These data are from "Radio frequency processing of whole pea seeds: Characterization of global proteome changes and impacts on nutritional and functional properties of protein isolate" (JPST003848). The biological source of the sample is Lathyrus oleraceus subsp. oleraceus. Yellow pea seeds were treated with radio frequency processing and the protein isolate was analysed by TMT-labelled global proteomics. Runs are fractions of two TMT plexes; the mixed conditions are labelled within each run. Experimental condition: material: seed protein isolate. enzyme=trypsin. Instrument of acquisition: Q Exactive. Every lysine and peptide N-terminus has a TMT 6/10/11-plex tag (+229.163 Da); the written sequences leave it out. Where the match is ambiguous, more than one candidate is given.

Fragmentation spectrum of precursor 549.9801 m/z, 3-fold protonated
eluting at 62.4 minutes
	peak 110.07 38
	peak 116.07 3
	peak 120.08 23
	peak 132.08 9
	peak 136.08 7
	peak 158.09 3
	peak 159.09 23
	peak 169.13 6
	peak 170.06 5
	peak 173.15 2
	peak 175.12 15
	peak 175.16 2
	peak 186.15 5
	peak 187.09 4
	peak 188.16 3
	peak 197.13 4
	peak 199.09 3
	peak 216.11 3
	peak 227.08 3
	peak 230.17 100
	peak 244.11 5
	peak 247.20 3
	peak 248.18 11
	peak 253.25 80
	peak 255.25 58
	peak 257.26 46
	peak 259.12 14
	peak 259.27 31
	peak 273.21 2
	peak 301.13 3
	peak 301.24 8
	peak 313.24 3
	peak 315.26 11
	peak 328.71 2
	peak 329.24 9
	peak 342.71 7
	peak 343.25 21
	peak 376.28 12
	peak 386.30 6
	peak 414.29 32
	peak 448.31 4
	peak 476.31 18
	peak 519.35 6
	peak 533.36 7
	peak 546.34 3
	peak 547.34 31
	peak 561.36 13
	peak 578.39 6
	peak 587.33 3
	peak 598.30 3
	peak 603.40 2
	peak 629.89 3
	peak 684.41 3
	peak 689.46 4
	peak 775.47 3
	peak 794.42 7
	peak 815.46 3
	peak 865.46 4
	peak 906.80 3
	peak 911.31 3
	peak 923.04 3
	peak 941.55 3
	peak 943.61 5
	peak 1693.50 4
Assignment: VFAHVAPVFFER [confident]
Mods: only the fixed ones
Precursor error: +3.0 ppm
Bonds covered: 8 of 11
Protein: Uncharacterized protein (KIW84_014327, A0A9D5GZE2)
Location: 123-134
Precursor neutral mass: 1646.918 Da
Order taken from the database: P7-V8, F9-E11
Ion assignments: Imm-H 110.07, Imm-F 120.08, y1-17 158.09, y1 175.12, tag ion 230.17, a1 301.24, b1 329.24, b4^2 342.71, a2 448.31, b2 476.31, a3 519.35, b3 547.34, y4 598.30, b4 684.41, y6 794.42, y7 865.46